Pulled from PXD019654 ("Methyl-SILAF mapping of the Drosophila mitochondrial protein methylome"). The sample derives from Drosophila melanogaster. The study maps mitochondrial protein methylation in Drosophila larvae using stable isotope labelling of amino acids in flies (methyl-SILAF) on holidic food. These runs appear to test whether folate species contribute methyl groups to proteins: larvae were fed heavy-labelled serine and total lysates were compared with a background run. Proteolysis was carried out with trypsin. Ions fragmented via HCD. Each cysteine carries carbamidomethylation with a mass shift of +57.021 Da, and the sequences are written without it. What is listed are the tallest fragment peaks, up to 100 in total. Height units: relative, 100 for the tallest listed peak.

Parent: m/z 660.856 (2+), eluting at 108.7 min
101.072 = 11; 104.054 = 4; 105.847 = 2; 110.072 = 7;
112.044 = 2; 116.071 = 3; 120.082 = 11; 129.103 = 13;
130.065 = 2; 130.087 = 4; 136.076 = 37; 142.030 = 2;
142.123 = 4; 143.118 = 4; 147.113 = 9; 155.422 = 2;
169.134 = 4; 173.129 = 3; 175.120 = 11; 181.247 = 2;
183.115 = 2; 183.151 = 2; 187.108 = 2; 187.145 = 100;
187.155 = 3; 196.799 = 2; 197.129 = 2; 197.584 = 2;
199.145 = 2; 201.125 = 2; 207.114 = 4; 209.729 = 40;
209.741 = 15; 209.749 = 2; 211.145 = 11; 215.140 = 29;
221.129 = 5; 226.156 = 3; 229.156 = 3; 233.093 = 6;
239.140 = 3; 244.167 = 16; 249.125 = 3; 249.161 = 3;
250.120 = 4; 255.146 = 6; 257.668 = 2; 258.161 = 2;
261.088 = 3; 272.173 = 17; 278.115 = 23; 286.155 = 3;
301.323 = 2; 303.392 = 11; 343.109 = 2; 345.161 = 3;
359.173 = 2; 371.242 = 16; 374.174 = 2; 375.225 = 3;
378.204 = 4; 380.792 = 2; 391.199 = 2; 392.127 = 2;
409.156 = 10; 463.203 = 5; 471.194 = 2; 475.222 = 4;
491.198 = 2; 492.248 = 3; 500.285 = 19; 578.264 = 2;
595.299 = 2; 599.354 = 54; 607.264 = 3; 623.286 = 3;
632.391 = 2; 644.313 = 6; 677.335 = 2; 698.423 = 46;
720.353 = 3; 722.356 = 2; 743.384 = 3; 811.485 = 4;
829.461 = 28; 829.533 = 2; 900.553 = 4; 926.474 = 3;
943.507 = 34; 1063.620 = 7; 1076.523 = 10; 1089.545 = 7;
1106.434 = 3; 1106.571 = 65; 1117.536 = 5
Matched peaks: y1 175.120, y2 272.173, y3 371.242, y4 500.285, y5 599.354, y6 698.423, y7 829.461, y8 943.507, y9 1106.571, b2 215.140, b3 378.204, b4 492.248, b5 623.286, b6 722.356, y2-NH3 255.146, y8-NH3 926.474, y9-NH3 1089.545, b2-H2O 197.129, b4-NH3 475.222, a2 187.145, int VV 199.145, int YN-CO 250.120, int YN 278.115, int NMV 345.161, int IYN 391.199, int YNM 409.156, imm M 104.054, imm Y 136.076
ID: TIYNMVVEVPR
Estimated confidence: almost certain, 99%
Molecular formula: C59H97N15O17S | Intensity explained: 63% | Cleavages seen: 9 of 10 | Precursor neutral mass: 1319.697 Da